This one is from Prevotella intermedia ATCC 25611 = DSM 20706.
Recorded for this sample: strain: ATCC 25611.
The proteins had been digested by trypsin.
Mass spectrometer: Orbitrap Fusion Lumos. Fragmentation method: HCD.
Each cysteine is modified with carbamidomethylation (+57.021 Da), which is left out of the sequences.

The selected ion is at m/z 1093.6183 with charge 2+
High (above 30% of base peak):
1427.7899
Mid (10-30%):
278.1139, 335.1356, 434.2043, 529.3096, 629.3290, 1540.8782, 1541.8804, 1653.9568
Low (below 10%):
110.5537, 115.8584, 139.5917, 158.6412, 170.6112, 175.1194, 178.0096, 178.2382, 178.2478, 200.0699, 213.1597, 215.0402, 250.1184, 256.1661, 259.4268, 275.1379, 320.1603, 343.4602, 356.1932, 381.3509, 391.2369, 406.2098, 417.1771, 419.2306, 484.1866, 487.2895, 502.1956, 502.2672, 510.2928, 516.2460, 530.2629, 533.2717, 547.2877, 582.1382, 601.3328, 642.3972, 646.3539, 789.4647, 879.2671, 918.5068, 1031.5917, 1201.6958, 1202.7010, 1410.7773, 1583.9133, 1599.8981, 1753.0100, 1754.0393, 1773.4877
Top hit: NYGVVLIPEGLIEFIPSIGR (very high)
Modified residues: none; Monoisotopic mass: 2185.2147 Da; Precursor mass error: +3.4 ppm; Explained intensity: 75%; Backbone bonds with an ion: 13 of 19; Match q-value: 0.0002; Species: Prevotella intermedia; Neutral mass: 2185.222 Da; Residues whose order the peaks leave open: N1-Y2, P8-E9, G10-L11, P16-G19
Peak labels: y13 at 1427.7899; b3 at 335.1356; b2 at 278.1139; b4 at 434.2043; y14 13C at 1541.8804; y15 at 1653.9568; y14 at 1540.8782; y5 at 529.3096; b6-NH3 at 629.3290; b5 at 533.2717; y11 13C at 1202.7010; b6 at 646.3539; y11 at 1201.6958; b4-NH3 at 417.1771; a4 at 406.2098; y13-NH3 at 1410.7773; y8 at 918.5068; y7 at 789.4647; int GVV at 256.1661; y9 at 1031.5917; a2 at 250.1184; int YGV at 320.1603; b5-NH3 at 516.2460; y6 at 642.3972; int PEGLI at 510.2928; int YGVV at 419.2306; y1 at 175.1194; int VL at 213.1597